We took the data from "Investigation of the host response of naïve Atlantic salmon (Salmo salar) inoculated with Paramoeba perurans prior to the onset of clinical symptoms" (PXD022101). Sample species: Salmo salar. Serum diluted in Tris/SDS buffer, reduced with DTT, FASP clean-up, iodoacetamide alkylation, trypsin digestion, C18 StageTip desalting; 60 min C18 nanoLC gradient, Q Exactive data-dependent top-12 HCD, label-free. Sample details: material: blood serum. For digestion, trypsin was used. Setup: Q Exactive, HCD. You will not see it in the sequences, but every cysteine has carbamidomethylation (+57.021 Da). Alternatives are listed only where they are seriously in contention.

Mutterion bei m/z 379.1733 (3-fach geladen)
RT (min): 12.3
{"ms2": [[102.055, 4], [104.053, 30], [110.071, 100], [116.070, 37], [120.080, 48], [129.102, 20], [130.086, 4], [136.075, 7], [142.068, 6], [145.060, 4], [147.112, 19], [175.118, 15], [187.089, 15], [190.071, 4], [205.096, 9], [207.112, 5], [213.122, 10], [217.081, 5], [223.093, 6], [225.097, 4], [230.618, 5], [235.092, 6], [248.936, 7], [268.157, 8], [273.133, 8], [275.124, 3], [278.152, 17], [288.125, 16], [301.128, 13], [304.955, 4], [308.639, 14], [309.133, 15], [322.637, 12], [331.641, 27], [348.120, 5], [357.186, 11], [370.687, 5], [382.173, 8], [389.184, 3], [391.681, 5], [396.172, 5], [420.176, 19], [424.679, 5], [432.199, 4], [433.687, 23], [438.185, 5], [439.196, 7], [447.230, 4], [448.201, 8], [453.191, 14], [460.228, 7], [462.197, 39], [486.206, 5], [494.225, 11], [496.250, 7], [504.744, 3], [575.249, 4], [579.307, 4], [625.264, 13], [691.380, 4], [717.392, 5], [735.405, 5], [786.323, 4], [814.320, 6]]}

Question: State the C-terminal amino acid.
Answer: That is proline (P).

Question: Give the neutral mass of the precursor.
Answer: First m/z − 1.00728, then × 3: 1134.498 Da.

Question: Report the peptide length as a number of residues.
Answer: Residue count: 10.

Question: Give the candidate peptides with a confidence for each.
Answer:
1. HYHHSFGGPP, 0.99

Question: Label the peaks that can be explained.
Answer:
116.070  y1
213.122  y2
301.128  b2
438.185  b3
575.249  b4
288.125  b4^2
331.641  b5^2
433.687  b7^2
462.197  b8^2
420.176  b3-18
322.637  b5-18^2
396.172  b6-18^2
424.679  b7-18^2
453.191  b8-18^2
273.133  a2
205.096  internal-FG
225.097  internal-HS
275.124  internal-HH
110.071  immonium H
120.080  immonium F
136.075  immonium Y

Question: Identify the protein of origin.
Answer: Alpha-2-antiplasmin isoform X1 (LOC106581172, A0ABM3DLQ9), residues 487 to 496.

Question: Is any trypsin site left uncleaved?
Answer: Count: 0.

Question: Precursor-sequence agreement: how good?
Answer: Error -1.3 ppm vs. calculated m/z 379.1738.